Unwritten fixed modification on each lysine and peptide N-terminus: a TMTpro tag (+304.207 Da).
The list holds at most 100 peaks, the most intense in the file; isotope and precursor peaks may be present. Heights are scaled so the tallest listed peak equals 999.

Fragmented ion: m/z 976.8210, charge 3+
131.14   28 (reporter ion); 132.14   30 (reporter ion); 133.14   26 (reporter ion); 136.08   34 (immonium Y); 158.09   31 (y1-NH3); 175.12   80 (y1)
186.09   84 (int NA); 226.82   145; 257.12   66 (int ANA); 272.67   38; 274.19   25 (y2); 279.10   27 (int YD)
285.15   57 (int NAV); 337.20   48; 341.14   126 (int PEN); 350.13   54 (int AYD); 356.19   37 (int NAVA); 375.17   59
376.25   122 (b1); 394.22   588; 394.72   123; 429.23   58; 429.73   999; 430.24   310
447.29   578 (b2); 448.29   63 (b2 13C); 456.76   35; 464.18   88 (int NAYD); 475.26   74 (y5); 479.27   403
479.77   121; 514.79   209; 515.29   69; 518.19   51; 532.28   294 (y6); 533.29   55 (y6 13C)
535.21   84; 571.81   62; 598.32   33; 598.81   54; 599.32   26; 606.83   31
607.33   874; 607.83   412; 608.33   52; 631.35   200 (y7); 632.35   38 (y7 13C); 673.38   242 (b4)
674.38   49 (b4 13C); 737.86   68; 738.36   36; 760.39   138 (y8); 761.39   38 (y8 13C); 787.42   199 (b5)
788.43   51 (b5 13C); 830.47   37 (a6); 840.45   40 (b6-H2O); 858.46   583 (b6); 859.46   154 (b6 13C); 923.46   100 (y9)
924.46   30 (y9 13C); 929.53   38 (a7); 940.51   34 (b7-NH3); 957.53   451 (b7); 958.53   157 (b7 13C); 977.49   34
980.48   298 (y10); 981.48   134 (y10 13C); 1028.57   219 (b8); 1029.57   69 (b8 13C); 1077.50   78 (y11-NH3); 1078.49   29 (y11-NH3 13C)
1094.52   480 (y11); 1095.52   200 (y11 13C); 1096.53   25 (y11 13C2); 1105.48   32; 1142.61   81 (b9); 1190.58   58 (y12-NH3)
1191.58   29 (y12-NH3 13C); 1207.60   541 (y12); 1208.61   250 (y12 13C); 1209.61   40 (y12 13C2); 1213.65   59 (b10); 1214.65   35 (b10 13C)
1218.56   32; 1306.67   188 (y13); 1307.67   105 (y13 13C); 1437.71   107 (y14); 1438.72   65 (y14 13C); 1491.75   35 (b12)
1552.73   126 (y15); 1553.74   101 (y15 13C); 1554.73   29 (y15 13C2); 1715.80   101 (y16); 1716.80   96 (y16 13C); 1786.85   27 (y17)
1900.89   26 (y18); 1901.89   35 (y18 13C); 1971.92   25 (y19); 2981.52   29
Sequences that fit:
- AAPENAVANAYDMVINGYEVGGGSVR - 0.99
Modified residues: only the fixed ones; Formula: C120[13C]7H199N33[15N]2O42S; Calculated monoisotopic mass: 2927.4408 Da; Precursor error: +0.1 ppm; Share of listed intensity explained: 62%; Order not shown by the fragments: P3-E4, G22-S24

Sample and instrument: The sample was digested using trypsin. MS/MS acquired on Orbitrap Fusion Lumos.